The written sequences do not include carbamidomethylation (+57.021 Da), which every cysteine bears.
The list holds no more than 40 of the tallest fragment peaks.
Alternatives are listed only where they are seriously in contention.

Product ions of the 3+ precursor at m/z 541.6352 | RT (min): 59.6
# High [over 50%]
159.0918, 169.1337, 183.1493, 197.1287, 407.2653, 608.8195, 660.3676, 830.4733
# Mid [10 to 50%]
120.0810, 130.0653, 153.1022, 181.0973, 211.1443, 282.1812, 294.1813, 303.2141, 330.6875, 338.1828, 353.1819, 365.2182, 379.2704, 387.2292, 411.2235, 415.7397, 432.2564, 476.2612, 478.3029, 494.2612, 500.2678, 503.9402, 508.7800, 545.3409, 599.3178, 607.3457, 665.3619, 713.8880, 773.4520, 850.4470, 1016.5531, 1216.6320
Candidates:
1) (+26)-LGPIAEWGLDLERK (confidence 0.90)
Theoretical neutral mass: 1621.8828 Da
Precursor mass error: +0.6 ppm
Intensity explained: 84%
Cleavages seen: 11 of 13
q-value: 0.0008
From protein: Ferredoxin--NADP reductase 2 (H16_A2592, Q0K8J6)
Neutral mass: 1621.884 Da
Interpreted peaks: y2+ = 303.2141, y3+ = 432.2564, y4+ = 545.3409, y5+ = 660.3676, y5++ = 330.6875, y6+ = 773.4520, y6++ = 387.2292, y7+ = 830.4733, y7++ = 415.7397, y8+ = 1016.5531, y8++ = 508.7800, y10+ = 1216.6320, y10++ = 608.8195, y11++ = 665.3619, y12++ = 713.8880, y12+++ = 476.2612, b2+ = 197.1287, b3+ = 294.1813, b4+ = 407.2653, b5+ = 478.3029, b6+ = 607.3457, b8+ = 850.4470, y8-NH3++ = 500.2678, a2+ = 169.1337, a4+ = 379.2704, int(PI-CO) = 183.1493, int(PI) = 211.1443, int(PIA) = 282.1812, int(PIAE) = 411.2235, Imm-W = 159.0918

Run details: Species of origin: Cupriavidus necator H16. Proteolytic enzyme: trypsin. Instrument: Q Exactive HF; fragmentation: HCD.